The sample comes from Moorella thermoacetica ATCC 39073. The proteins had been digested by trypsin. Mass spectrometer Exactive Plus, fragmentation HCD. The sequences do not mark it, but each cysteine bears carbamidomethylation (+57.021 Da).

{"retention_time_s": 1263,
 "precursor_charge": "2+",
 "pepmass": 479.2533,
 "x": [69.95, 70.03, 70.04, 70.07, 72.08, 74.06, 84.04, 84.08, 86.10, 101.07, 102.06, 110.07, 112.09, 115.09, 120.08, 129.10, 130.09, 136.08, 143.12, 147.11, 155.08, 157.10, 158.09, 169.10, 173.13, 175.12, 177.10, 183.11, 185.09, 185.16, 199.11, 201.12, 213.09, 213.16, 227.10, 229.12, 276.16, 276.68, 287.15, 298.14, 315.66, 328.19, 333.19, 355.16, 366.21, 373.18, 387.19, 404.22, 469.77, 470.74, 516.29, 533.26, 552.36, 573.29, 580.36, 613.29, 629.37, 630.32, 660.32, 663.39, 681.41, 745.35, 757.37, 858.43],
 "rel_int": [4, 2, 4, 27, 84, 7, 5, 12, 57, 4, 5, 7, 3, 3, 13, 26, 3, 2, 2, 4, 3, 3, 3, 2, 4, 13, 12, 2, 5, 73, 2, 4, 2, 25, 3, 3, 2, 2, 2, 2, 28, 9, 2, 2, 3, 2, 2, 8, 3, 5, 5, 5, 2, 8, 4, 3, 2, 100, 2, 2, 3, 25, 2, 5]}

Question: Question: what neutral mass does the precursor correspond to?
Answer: M = (m/z − 1.00728) × 2 = 956.492 Da.

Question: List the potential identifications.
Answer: VLDPEQTR
Match probability: 0.99

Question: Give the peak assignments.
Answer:
m/z 175.12: y1
m/z 276.16: y2
m/z 404.22: y3
m/z 533.26: y4
m/z 630.32: y5
m/z 315.66: y5++
m/z 745.35: y6
m/z 373.18: y6++
m/z 858.43: y7
m/z 213.16: b2
m/z 328.19: b3
m/z 158.09: y1-NH3
m/z 613.29: y5-NH3
m/z 185.16: a2
m/z 185.09: int(DP-CO)
m/z 199.11: int(PE-CO)
m/z 201.12: int(LD-CO)
m/z 213.09: int(DP)
m/z 227.10: int(PE)
m/z 229.12: int(LD)
m/z 355.16: int(PEQ)
m/z 70.07: imm. P
m/z 72.08: imm. V
m/z 74.06: imm. T
m/z 84.04: imm. E-H2O
m/z 86.10: imm. L/I
m/z 101.07: imm. Q
m/z 102.06: imm. E
m/z 112.09: imm. R-NH3
Likely co-fragmented peptide: VNRPLTPSPAEEK/3 at m/z 479.93, with y1 147.11, y5 573.29, b5 580.36, y6 660.32, b6 681.41, y7 757.37